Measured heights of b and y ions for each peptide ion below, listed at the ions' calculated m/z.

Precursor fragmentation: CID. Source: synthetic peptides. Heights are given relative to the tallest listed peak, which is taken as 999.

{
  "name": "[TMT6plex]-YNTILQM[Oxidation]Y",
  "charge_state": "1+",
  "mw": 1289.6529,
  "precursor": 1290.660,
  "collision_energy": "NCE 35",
  "peakList": {"393.23": [55, "b1"],"507.28": [250, "b2"],"608.32": [555, "b3"],"721.41": [999, "b4"],"834.49": [860, "b5"],"962.55": [916, "b6"],"1109.59": [166, "b7"]}
}

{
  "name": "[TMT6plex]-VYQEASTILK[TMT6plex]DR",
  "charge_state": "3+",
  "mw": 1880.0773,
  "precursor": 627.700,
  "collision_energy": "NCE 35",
  "peakList": {"329.24": [50, "b1"],"380.75": [10, "y4++"],"437.29": [10, "y5++"],"487.81": [10, "y6++"],"492.30": [40, "b2"],"531.33": [20, "y7++"],"566.85": [150, "y8++"],"620.36": [30, "b3"],"647.40": [20, "y3"],"695.40": [30, "y10++"],"749.40": [140, "b4"],"760.49": [40, "y4"],"776.93": [240, "y11++"],"796.48": [40, "b10++"],"820.44": [40, "b5"],"853.99": [999, "b11++"],"873.57": [10, "y5"],"907.47": [10, "b6"],"974.62": [10, "y6"],"1008.52": [20, "b7"],"1061.65": [10, "y7"],"1552.85": [10, "y11"]}
}

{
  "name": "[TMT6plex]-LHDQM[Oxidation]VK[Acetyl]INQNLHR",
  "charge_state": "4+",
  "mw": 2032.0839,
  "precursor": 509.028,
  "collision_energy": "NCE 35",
  "peakList": {"156.59": [20, "y2++"],"175.12": [120, "y1"],"213.13": [20, "y3++"],"240.66": [60, "b2++"],"270.16": [50, "y4++"],"298.17": [180, "b3++"],"298.83": [10, "y7+++"],"312.18": [240, "y2"],"334.19": [40, "y5++"],"343.25": [40, "b1"],"362.20": [370, "b4++"],"380.54": [280, "b7+++"],"388.56": [10, "y9+++"],"391.21": [130, "y6++"],"418.24": [50, "b8+++"],"425.26": [290, "y3"],"435.72": [180, "b5++"],"437.57": [20, "y10+++"],"447.75": [50, "y7++"],"456.25": [130, "b9+++"],"480.31": [280, "b2"],"485.25": [390, "b6++"],"498.94": [420, "b10+++"],"518.60": [30, "y12+++"],"532.80": [120, "y8++"],"536.95": [130, "b11+++"],"539.30": [400, "y4"],"564.29": [50, "y13+++"],"570.31": [999, "b7++"],"574.65": [350, "b12+++"],"582.34": [180, "y9++"],"595.34": [220, "b3"],"626.85": [390, "b8++"],"655.85": [140, "y10++"],"667.36": [160, "y5"],"683.87": [200, "b9++"],"719.88": [10, "y11++"],"723.40": [40, "b4"],"747.90": [50, "b10++"],"777.40": [30, "y12++"],"781.41": [100, "y6"],"804.92": [120, "b11++"],"845.93": [20, "y13++"],"894.49": [20, "y7"],"969.50": [20, "b6"]}
}

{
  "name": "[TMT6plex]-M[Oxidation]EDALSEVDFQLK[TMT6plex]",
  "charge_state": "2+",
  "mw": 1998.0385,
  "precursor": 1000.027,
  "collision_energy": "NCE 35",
  "peakList": {"376.28": [200, "y1"],"377.21": [60, "b1"],"489.36": [180, "y2"],"506.25": [30, "b2"],"617.42": [120, "y3"],"621.28": [260, "b3"],"692.31": [70, "b4"],"747.41": [10, "y11++"],"764.49": [999, "y4"],"805.40": [120, "b5"],"811.93": [10, "y12++"],"879.51": [220, "y5"],"892.43": [40, "b6"],"978.58": [130, "y6"],"1021.47": [100, "b7"],"1107.62": [140, "y7"],"1120.54": [90, "b8"],"1194.66": [380, "y8"],"1235.57": [360, "b9"],"1307.74": [140, "y9"],"1378.78": [679, "y10"],"1382.63": [50, "b10"],"1493.80": [110, "y11"],"1510.69": [50, "b11"],"1622.85": [50, "y12"],"1623.78": [120, "b12"]}
}

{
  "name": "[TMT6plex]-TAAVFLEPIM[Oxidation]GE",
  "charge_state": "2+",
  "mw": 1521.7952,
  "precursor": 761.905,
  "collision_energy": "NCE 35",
  "peakList": {"352.12": [40, "y3"],"473.29": [20, "b3"],"562.25": [749, "y5"],"572.36": [120, "b4"],"691.30": [170, "y6"],"719.43": [70, "b5"],"804.38": [50, "y7"],"832.51": [210, "b6"],"951.45": [100, "y8"],"961.56": [999, "b7"],"1050.52": [20, "y9"],"1171.69": [60, "b9"]}
}

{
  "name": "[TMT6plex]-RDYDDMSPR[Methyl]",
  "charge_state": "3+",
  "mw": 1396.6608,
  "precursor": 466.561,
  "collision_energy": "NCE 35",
  "peakList": {"143.60": [100, "y2++"],"187.11": [40, "y3++"],"189.13": [160, "y1"],"193.64": [30, "b1++"],"251.15": [180, "b2++"],"286.19": [70, "y2"],"310.15": [110, "y5++"],"332.68": [50, "b3++"],"367.66": [120, "y6++"],"373.22": [200, "y3"],"386.27": [150, "b1"],"390.20": [809, "b4++"],"447.71": [999, "b5++"],"449.19": [579, "y7++"],"501.30": [120, "b2"],"504.26": [410, "y4"],"506.71": [100, "y8++"],"513.23": [120, "b6++"],"556.75": [230, "b7++"],"605.27": [200, "b8++"],"619.29": [509, "y5"],"664.36": [20, "b3"],"734.31": [30, "y6"],"779.39": [10, "b4"],"894.42": [10, "b5"],"897.38": [80, "y7"]}
}

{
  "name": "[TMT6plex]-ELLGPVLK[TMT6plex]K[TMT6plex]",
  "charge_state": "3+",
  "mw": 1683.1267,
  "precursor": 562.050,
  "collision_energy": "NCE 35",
  "peakList": {"188.64": [20, "y1++"],"359.21": [380, "b1"],"367.27": [110, "y2++"],"376.28": [270, "y1"],"423.81": [270, "y3++"],"472.30": [420, "b2"],"473.35": [120, "y4++"],"521.87": [350, "y5++"],"550.38": [999, "y6++"],"585.38": [410, "b3"],"606.93": [470, "y7++"],"642.40": [320, "b4"],"654.94": [200, "b8++"],"663.47": [430, "y8++"],"733.53": [110, "y2"],"739.46": [10, "b5"],"838.52": [100, "b6"],"846.62": [80, "y3"],"945.69": [50, "y4"],"951.61": [40, "b7"],"1042.74": [40, "y5"],"1099.76": [70, "y6"]}
}

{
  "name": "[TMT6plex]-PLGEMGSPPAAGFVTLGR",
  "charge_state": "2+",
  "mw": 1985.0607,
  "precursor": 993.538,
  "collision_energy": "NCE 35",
  "peakList": {"345.22": [20, "y3"],"440.31": [120, "b2"],"446.27": [40, "y4"],"497.33": [110, "b3"],"543.31": [30, "y11++"],"545.34": [40, "y5"],"586.82": [20, "y12++"],"626.37": [410, "b4"],"692.41": [30, "y6"],"745.38": [20, "y15++"],"749.43": [90, "y7"],"757.41": [230, "b5"],"814.43": [240, "b6"],"820.47": [80, "y8"],"830.43": [10, "y17++"],"891.50": [40, "y9"],"901.47": [709, "b7"],"998.52": [20, "b8"],"1085.61": [999, "y11"],"1095.57": [10, "b9"],"1166.61": [80, "b10"],"1172.64": [150, "y12"],"1229.66": [370, "y13"],"1237.64": [90, "b11"],"1294.67": [50, "b12"],"1360.70": [290, "y14"],"1441.73": [50, "b13"],"1489.75": [50, "y15"],"1540.80": [60, "b14"],"1546.77": [200, "y16"],"1641.85": [30, "b15"],"1659.85": [40, "y17"],"1754.93": [10, "b16"],"1811.96": [70, "b17"]}
}

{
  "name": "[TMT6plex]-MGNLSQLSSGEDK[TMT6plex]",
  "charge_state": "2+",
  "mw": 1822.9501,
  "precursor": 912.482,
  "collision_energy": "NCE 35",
  "peakList": {"361.21": [150, "b1"],"376.28": [999, "y1"],"418.23": [90, "b2"],"491.30": [270, "y2"],"532.28": [450, "b3"],"620.35": [50, "y3"],"645.36": [330, "b4"],"646.85": [70, "y10++"],"677.37": [250, "y4"],"732.39": [300, "b5"],"764.40": [370, "y5"],"851.43": [759, "y6"],"860.45": [569, "b6"],"964.51": [470, "y7"],"973.53": [480, "b7"],"1060.57": [260, "b8"],"1092.57": [160, "y8"],"1147.60": [110, "b9"],"1179.61": [509, "y9"],"1204.62": [60, "b10"],"1292.69": [170, "y10"],"1333.66": [230, "b11"],"1406.73": [60, "y11"],"1448.69": [909, "b12"],"1463.75": [240, "y12"]}
}

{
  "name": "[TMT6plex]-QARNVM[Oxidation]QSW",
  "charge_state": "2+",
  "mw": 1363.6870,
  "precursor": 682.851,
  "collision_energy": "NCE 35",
  "peakList": {"205.10": [40, "y1"],"292.13": [160, "y2"],"350.21": [80, "b4++"],"358.23": [160, "b1"],"399.74": [100, "b5++"],"420.19": [50, "y3"],"429.27": [100, "b2"],"468.72": [40, "y7++"],"473.26": [230, "b6++"],"504.24": [170, "y8++"],"537.29": [589, "b7++"],"567.22": [200, "y4"],"580.81": [999, "b8++"],"585.37": [130, "b3"],"666.29": [220, "y5"],"699.41": [70, "b4"],"798.48": [160, "b5"],"936.44": [50, "y7"],"945.51": [130, "b6"],"1007.47": [150, "y8"],"1073.57": [90, "b7"],"1160.60": [50, "b8"]}
}

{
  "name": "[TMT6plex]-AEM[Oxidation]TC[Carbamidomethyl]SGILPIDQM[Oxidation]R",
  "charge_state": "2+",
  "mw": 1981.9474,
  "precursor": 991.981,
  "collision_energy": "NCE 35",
  "peakList": {"450.21": [500, "y3"],"775.38": [666, "y6"],"1095.50": [333, "b8"],"1145.60": [166, "y10"],"1208.59": [833, "b9"],"1533.75": [999, "b12"]}
}

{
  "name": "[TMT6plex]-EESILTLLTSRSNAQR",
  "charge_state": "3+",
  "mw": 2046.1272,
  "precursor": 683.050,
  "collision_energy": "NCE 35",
  "peakList": {"303.18": [33, "y2"],"359.21": [131, "b1"],"374.21": [49, "y3"],"409.71": [33, "y7++"],"460.24": [65, "y8++"],"488.26": [229, "b2"],"516.78": [49, "y9++"],"573.32": [49, "y10++"],"575.29": [622, "b3"],"623.85": [131, "y11++"],"688.37": [426, "b4"],"731.39": [49, "y6"],"736.93": [279, "y13++"],"780.45": [475, "y14++"],"801.46": [688, "b5"],"818.42": [65, "y7"],"837.47": [246, "b13++"],"844.97": [508, "y15++"],"872.99": [442, "b14++"],"902.50": [999, "b6"],"919.47": [65, "y8"],"937.02": [639, "b15++"],"1015.59": [360, "b7"],"1032.55": [16, "y9"],"1128.67": [131, "b8"],"1229.72": [82, "b9"]}
}

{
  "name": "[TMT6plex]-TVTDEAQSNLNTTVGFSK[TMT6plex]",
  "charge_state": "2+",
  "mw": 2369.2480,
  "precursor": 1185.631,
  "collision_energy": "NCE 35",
  "peakList": {"331.22": [10, "b1"],"376.28": [90, "y1"],"430.29": [100, "b2"],"463.31": [220, "y2"],"531.33": [100, "b3"],"610.38": [120, "y3"],"646.36": [999, "b4"],"667.40": [839, "y4"],"766.47": [270, "y5"],"775.40": [450, "b5"],"846.44": [340, "b6"],"867.51": [320, "y6"],"968.56": [290, "y7"],"974.50": [490, "b7"],"1061.53": [180, "b8"],"1082.60": [440, "y8"],"1175.57": [30, "b9"],"1195.69": [170, "y9"],"1288.66": [330, "b10"],"1309.73": [230, "y10"],"1396.76": [440, "y11"],"1402.70": [230, "b11"],"1503.75": [120, "b12"],"1524.82": [190, "y12"],"1595.86": [240, "y13"],"1604.80": [90, "b13"],"1703.86": [180, "b14"],"1724.90": [410, "y14"],"1760.89": [60, "b15"],"1839.93": [70, "y15"],"1907.95": [90, "b16"],"1940.98": [100, "y16"],"1994.99": [50, "b17"]}
}

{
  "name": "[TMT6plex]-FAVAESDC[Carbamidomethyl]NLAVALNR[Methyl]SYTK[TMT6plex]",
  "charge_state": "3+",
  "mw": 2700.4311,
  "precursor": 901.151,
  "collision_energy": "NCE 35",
  "peakList": {"376.28": [110, "y1"],"377.24": [230, "b1"],"448.28": [340, "b2"],"449.27": [110, "y5++"],"477.32": [70, "y2"],"506.29": [30, "y6++"],"547.34": [400, "b3"],"562.83": [40, "y7++"],"598.35": [90, "y8++"],"618.38": [220, "b4"],"640.39": [90, "y3"],"647.89": [10, "y9++"],"683.41": [100, "y10++"],"727.42": [200, "y4"],"739.95": [60, "y11++"],"747.42": [270, "b5"],"796.97": [90, "y12++"],"834.46": [120, "b6"],"876.99": [999, "y13++"],"949.48": [270, "b7"],"978.01": [500, "y15++"],"988.02": [40, "b16++"],"1011.58": [20, "y6"],"1031.53": [40, "b17++"],"1042.54": [350, "y16++"],"1078.05": [659, "y17++"],"1109.51": [30, "b8"],"1124.66": [50, "y7"],"1127.59": [420, "y18++"],"1163.59": [519, "b19++"],"1195.70": [120, "y8"],"1223.56": [50, "b9"],"1294.77": [40, "y9"],"1336.64": [50, "b10"],"1365.81": [50, "y10"],"1407.68": [50, "b11"],"1478.89": [10, "y11"],"1506.75": [50, "b12"],"1577.78": [20, "b13"]}
}